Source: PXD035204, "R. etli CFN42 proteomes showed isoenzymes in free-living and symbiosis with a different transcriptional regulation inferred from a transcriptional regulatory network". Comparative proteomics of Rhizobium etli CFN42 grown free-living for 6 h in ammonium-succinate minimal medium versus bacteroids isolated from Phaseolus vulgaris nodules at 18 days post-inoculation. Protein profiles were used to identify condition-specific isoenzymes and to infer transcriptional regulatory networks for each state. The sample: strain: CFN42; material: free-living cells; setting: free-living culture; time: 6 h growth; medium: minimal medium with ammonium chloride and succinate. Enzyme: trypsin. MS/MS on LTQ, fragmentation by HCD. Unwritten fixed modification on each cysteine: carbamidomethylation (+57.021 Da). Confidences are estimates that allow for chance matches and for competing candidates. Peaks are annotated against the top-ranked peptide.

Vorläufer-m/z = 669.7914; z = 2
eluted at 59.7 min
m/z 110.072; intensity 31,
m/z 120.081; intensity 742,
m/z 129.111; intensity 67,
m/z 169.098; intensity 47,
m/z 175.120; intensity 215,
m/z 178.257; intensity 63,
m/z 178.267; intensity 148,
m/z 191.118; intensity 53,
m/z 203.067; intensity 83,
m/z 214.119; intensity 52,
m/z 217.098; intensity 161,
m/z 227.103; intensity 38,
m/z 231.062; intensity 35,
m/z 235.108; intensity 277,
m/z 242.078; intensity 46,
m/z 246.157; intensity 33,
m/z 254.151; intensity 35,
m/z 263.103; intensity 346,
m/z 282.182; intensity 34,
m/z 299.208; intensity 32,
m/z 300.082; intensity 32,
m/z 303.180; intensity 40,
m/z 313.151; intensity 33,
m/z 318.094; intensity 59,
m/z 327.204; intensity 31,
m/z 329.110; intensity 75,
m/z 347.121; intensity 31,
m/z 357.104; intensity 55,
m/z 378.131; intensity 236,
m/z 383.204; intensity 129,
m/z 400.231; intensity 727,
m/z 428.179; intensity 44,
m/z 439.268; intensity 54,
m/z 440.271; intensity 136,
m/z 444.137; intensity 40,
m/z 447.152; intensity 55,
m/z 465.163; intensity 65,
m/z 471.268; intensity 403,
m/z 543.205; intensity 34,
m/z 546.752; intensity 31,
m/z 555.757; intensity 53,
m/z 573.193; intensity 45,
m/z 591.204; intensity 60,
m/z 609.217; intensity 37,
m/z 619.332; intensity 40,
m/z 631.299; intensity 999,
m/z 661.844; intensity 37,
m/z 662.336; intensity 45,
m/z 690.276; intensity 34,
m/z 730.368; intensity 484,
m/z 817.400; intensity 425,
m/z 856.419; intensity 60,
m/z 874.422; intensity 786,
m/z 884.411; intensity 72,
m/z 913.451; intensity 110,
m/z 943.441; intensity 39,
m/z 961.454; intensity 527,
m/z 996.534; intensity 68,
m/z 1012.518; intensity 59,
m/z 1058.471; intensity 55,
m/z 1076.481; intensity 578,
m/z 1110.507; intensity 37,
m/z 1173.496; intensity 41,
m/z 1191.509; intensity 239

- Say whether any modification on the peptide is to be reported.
  Modifications to report: none.

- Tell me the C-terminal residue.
  Residue: arginine (R).

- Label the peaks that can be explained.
  120.081 -> F immonium, 169.098 -> int. AP, 175.120 -> y1, 203.067 -> int. DS, 231.062 -> int. DD, 235.108 -> a2, 246.157 -> y2, 263.103 -> b2, 300.082 -> int. DDS-H2O, 303.180 -> y3, 318.094 -> int. DDS, 347.121 -> int. DSGS, 378.131 -> b3, 383.204 -> y4-NH3, 400.231 -> y4, 447.152 -> b4-H2O, 465.163 -> b4, 471.268 -> y5, 591.204 -> b6-H2O, 609.217 -> b6, 631.299 -> y6, 690.276 -> b7-H2O, 730.368 -> y7, 817.400 -> y8, 856.419 -> y9-H2O, 874.422 -> y9, 943.441 -> y10-H2O, 961.454 -> y10, 1058.471 -> y11-H2O, 1076.481 -> y11, 1173.496 -> y12-H2O, 1191.509 -> y12

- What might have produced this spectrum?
  * FDDSGSVCAPGAR (0.99)